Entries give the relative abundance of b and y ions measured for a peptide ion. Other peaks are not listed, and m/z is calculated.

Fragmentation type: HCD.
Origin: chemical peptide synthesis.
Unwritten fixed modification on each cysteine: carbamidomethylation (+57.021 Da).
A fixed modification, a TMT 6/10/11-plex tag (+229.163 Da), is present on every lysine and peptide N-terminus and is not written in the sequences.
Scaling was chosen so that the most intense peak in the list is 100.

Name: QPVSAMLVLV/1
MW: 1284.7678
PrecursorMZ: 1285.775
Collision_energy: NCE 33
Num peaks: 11
330.2387 21 y3
358.2288 87 b1
455.2816 10 b2
554.3500 31 b3
641.3820 33 b4
712.4191 48 b5
843.4596 84 b6
928.5536 13 y9
956.5436 100 b7
1055.6121 71 b8
1168.6962 27 b9

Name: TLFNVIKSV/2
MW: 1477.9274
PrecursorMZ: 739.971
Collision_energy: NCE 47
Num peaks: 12
331.2179 100 b1
444.3019 59 b2
562.3762 27 y3
591.3704 41 b3
637.9155 2 b7++
675.4603 16 y4
705.4133 82 b4
774.5287 5 y5
804.4817 25 b5
888.5716 4 y6
917.5658 6 b6
1035.6400 1 y7

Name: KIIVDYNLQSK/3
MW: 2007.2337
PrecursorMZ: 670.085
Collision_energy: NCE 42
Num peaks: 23
294.2177 18 b1++
350.7597 31 b2++
376.2757 18 y1
407.3018 32 b3++
456.8360 12 b4++
463.3078 36 y2
514.3494 100 b5++
587.4281 12 b1
591.3663 23 y3
595.8811 13 b6++
652.9026 18 b7++
700.5121 7 b2
704.4504 10 y4
709.4446 2 b8++
813.5963 6 b3
818.4933 6 y5
912.6647 3 b4
981.5566 5 y6
1027.6915 10 b5
1096.5836 2 y7
1190.7549 1 b6
1195.6520 2 y8
1304.7979 3 b7

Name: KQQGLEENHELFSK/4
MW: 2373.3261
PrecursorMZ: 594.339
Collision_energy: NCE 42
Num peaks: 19
294.2177 3 b1++
358.2470 3 b2++
376.2757 40 y1
422.2763 11 b3++
450.7870 19 b4++
463.3078 44 y2
495.2845 2 y6++
507.3290 20 b5++
508.2841 10 b9+++
551.2983 4 b10+++
571.8503 46 b6++
587.4281 4 b1
610.3762 46 y3
616.8273 1 y8++
636.3716 61 b7++
693.3931 100 b8++
723.4603 27 y4
761.9225 2 b9++
852.5028 10 y5

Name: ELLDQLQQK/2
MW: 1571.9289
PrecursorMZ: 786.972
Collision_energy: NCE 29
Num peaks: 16
359.2128 39 b1
376.2757 39 y1
472.2969 28 b2
504.3343 28 y2
585.3809 33 b3
632.3929 33 y3
700.4079 100 b4
745.4769 22 y4
828.4664 22 b5
873.5355 94 y5
941.5505 22 b6
988.5625 33 y6
1069.6091 28 b7
1101.6465 22 y7
1197.6677 17 b8
1214.7306 22 y8